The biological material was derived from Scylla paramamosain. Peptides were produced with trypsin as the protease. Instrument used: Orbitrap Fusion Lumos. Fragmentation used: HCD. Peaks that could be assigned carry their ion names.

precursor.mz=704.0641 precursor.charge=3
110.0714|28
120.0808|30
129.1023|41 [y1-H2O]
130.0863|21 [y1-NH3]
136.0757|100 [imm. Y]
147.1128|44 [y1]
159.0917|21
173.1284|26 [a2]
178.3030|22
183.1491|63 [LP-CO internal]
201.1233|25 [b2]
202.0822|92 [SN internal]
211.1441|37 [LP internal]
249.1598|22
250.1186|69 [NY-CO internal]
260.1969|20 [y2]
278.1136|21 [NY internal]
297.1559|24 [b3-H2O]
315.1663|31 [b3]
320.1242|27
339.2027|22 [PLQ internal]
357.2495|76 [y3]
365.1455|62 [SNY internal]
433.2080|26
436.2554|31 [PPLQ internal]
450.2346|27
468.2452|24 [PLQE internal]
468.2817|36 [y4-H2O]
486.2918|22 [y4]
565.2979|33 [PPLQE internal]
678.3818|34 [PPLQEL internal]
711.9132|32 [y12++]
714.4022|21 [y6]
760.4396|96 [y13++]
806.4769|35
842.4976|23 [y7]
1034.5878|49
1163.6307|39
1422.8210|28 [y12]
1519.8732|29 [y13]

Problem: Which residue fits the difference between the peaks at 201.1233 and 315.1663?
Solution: Difference 114.0430, in line with asparagine (N) (residue mass 114.0429).

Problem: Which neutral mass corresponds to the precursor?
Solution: Multiplying (m/z − 1.00728) by 3 gives a neutral mass of 2109.170 Da.

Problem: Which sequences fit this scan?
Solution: ISNYLPPLQELKLDEPLK - 99%

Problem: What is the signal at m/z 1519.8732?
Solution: At m/z 1519.8732: y13, corresponding to the last 13 residues (PPLQELKLDEPLK), charge 1+.

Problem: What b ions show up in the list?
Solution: b2 and b3.